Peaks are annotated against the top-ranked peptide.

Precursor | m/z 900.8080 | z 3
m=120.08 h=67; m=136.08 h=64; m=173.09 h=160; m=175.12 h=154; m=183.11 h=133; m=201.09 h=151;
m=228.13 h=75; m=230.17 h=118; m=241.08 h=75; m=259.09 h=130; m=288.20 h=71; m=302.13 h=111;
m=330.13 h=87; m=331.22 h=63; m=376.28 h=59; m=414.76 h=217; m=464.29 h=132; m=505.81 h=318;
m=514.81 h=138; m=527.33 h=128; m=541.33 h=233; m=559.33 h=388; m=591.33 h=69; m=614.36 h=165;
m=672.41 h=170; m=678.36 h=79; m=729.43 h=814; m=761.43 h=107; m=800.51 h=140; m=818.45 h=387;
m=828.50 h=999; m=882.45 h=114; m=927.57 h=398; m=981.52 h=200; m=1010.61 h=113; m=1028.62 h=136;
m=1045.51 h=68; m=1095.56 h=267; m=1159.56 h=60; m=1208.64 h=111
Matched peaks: {"y1 +R": 175.12, "y2 +L": 288.20, "y5 +GVM(+15.99)": 591.33, "y6 +S": 678.36, "y8 +GF": 882.45, "y9 +Y": 1045.51, "y10 +N": 1159.56, "b1 +(+229.16)-T": 331.22, "b3 +ID": 559.33, "b4 +I": 672.41, "b5 +G": 729.43, "b6 +V": 828.50, "b7 +V": 927.57, "b8 +T": 1028.62, "y5-CH4SO": 527.33, "y6-CH4SO": 614.36, "y7-CH4SO": 761.43, "y8-CH4SO": 818.45, "y9-CH4SO": 981.52, "y10-CH4SO": 1095.56, "y11-CH4SO": 1208.64, "b8-H2O": 1010.61, "a6": 800.51, "TA internal": 173.09, "AE internal": 201.09, "LN internal": 228.13, "EE-H2O internal": 241.08, "EE internal": 259.09, "TAE internal": 302.13, "AEE internal": 330.13, "imm. F": 120.08, "imm. Y": 136.08, "whole tag": 230.17}
Proposed peptides:
1) (+229.16)-TIDIGVVTAEEALNYGFSGVM(+15.99)LR: secure
Elemental formula: C117[13C]4H195N28[15N]O38S | Calculated monoisotopic mass: 2699.4043 Da | Bonds covered: 14 of 22 | Species: Homo sapiens

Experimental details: This sample is of Homo sapiens origin. Sample details: material: lung tissue; clinical group: never-smoker lung adenocarcinoma without EGFR or ALK alteration; extract: tryptic peptides, high-pH reversed-phase fraction, global proteome; fraction: 5. Proteolysis: trypsin. Instrument: Q Exactive (fragmentation by HCD).